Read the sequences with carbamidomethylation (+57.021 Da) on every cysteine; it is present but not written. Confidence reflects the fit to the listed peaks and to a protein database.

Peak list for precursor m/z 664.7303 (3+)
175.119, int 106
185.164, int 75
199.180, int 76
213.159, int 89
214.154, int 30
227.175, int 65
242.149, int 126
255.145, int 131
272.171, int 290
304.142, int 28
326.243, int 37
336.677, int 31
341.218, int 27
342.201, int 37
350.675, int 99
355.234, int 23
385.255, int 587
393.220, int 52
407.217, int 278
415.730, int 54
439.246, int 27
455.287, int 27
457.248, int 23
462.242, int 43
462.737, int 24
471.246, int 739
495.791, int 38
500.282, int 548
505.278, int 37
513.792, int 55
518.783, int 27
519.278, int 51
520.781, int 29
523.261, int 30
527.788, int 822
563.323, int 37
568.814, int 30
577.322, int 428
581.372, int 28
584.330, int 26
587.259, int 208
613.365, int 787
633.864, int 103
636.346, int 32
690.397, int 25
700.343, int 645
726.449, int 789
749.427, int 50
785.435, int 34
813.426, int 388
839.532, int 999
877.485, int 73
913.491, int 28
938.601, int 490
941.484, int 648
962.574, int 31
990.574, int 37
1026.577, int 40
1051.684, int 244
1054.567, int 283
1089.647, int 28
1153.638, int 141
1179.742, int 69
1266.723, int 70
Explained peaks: {"y(1) +R": 175.119, "y(2) +P": 272.171, "y(3) +L": 385.255, "y(4) +D": 500.282, "y(5) +L": 613.365, "y(6) +L": 726.449, "y(7) +L": 839.532, "y(8) +V": 938.601, "y(9) +L": 1051.684, "y(10) +Q": 1179.742, "b(2) +M(ox)R": 304.142, "b(5) +PAD": 587.259, "b(6) +L": 700.343, "b(6)++": 350.675, "b(7) +L": 813.426, "b(7)++": 407.217, "b(8) +Q": 941.484, "b(8)++": 471.246, "b(9) +L": 1054.567, "b(9)++": 527.788, "b(10) +V": 1153.638, "b(10)++": 577.322, "b(11) +L": 1266.723, "b(11)++": 633.864, "y(2)-NH3": 255.145, "y(10)-H2O++": 581.372, "b(5)-CH4SO": 523.261, "b(6)-CH4SO": 636.346, "b(7)-CH4SO": 749.427, "b(8)-CH4SO": 877.485, "b(8)-H2O++": 462.242, "b(8)-NH3++": 462.737, "b(9)-CH4SO": 990.574, "b(9)-H2O++": 518.783, "b(9)-NH3++": 519.278, "b(10)-NH3++": 568.814, "a(7)": 785.435, "a(8)": 913.491, "a(9)": 1026.577, "LV-CO internal": 185.164, "LL-CO internal": 199.180, "LV internal": 213.159, "LQ-CO internal": 214.154, "LL internal": 227.175, "LQ internal": 242.149, "LVL internal": 326.243, "QLV internal": 341.218, "DLL internal": 342.201, "LLQ internal": 355.234, "LLLD internal": 455.287}
Best hit: M(ox)RPADLLQLVLLLDLPR
Chance of being right: 99%
Theoretical neutral mass: 1991.1602 Da | Error: +4.5 ppm | Intensity explained: 96% | Order not fixed by the main ion series: M1-R2, P3-D5

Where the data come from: In terms of species, the sample is from Homo sapiens. Digestion of the proteins employed trypsin. Fragmentation type: HCD.